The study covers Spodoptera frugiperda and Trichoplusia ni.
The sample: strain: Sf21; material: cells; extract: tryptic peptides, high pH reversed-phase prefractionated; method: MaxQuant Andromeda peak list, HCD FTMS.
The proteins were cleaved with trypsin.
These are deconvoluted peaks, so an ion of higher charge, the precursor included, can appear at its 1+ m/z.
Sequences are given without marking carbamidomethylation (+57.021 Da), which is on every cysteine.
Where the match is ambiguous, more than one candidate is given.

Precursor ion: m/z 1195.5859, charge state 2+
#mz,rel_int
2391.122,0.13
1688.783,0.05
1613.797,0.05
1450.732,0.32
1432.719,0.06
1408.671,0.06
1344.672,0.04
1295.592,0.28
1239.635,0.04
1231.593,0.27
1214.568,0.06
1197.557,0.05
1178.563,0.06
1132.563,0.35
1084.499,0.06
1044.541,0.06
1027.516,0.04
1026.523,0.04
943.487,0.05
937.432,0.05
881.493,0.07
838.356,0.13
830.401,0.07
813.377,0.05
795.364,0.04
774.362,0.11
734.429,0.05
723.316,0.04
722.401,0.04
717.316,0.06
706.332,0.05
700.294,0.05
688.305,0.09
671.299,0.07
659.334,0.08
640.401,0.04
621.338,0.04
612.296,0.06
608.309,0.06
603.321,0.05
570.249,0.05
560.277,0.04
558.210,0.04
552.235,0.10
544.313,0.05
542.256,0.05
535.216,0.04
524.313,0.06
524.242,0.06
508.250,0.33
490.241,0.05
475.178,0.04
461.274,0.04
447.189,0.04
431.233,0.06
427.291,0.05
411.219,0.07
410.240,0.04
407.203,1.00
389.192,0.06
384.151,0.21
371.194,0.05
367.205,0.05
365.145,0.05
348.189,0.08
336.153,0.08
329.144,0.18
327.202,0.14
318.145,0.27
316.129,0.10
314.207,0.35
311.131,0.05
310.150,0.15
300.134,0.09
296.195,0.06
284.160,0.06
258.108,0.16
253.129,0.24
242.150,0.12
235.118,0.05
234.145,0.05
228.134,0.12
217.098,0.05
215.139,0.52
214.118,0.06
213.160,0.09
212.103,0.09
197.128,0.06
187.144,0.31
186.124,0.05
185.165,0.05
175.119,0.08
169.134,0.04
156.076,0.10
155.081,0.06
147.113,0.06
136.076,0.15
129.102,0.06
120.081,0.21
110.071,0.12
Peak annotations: 156.076: y1 +H | 253.129: y2 +P | 310.150: y3 +G | 407.203: y4 +P | 508.250: y5 +T | 621.338: y6 +L | 881.493: y8 +FL | 1239.635: y12 | 1450.732: y14 +PN | 1613.797: y15 +Y | 336.153: b3 +FST | 235.118: y2-H2O | 389.192: y4-H2O | 490.241: y5-H2O | 603.321: y6-H2O | 1432.719: y14-H2O | 217.098: b2-H2O | 318.145: b3-H2O | 431.233: b4-H2O | 329.144: int. QEA | 371.194: int. LQE | 384.151: int. PNGD | 570.249: int. PNGDSV | 110.071: H immonium | 120.081: F immonium | 136.076: Y immonium
Candidate: FSTLQEAYPNGDSVFLLTPGPH [almost certain]
Formula: C110H160N26O34
Matched intensity: 39%
Bond coverage: 11 of 21
Peptide ends: one end was not made by the enzyme